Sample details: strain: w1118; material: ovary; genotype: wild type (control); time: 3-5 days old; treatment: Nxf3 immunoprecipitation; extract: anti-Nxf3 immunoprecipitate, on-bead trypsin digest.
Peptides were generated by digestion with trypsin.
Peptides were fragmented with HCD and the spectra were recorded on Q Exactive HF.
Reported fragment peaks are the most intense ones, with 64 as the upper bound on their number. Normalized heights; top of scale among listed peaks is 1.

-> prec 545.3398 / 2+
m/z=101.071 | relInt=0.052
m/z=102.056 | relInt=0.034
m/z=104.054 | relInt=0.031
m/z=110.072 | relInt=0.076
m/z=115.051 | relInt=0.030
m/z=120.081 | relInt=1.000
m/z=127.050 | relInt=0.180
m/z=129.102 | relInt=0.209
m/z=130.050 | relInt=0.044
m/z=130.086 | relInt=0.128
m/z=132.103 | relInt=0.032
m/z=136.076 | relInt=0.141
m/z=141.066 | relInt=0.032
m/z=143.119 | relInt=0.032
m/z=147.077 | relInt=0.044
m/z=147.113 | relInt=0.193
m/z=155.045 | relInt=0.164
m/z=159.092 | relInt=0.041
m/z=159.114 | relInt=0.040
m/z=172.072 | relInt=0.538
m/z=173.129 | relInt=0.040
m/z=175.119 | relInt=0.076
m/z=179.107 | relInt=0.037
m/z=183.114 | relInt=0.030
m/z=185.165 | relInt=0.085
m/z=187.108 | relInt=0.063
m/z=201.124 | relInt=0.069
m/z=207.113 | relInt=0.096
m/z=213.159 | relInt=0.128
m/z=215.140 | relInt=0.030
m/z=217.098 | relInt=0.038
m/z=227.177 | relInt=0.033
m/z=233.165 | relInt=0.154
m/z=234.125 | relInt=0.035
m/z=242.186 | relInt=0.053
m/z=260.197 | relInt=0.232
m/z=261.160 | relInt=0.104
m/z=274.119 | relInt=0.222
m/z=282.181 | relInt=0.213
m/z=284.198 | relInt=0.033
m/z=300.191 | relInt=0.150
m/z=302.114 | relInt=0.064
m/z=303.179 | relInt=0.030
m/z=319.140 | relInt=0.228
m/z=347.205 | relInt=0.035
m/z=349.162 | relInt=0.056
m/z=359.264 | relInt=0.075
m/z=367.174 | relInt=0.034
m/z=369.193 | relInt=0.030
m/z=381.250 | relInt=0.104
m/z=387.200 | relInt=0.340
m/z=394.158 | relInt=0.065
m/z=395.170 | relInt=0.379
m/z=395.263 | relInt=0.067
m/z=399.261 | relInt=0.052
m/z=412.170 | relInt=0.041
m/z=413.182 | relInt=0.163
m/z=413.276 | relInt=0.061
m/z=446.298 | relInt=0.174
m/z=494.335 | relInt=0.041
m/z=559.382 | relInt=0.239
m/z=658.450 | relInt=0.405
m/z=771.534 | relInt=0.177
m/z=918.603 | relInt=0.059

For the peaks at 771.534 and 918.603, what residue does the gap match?
Observed difference: 147.069. Matching residue: phenylalanine (F). Residue mass: 147.068.

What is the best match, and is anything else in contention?
GNFLVLSVLK (prob. 0.99)

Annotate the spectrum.
F immonium (120.08) | b2 (172.07) | y6 (658.45) | y5 (559.38) | y2 (260.20) | b3 (319.14) | internal VLS-H2O (282.18) | y1-H2O (129.10) | y1 (147.11) | y7 (771.53) | y4 (446.30) | b2-NH3 (155.05) | internal FL-CO (233.17) | internal VLS (300.19) | y1-NH3 (130.09) | internal LV (213.16) | internal FL (261.16) | internal LV-CO (185.17) | y3 (359.26) | internal LS (201.12) | b3-NH3 (302.11) | internal SV (187.11) | internal LVLS (413.28) | y8 (918.60) | y2-H2O (242.19) | internal VLSV (399.26) | internal SV-CO (159.11) | internal LS-CO (173.13) | internal LS-H2O (183.11)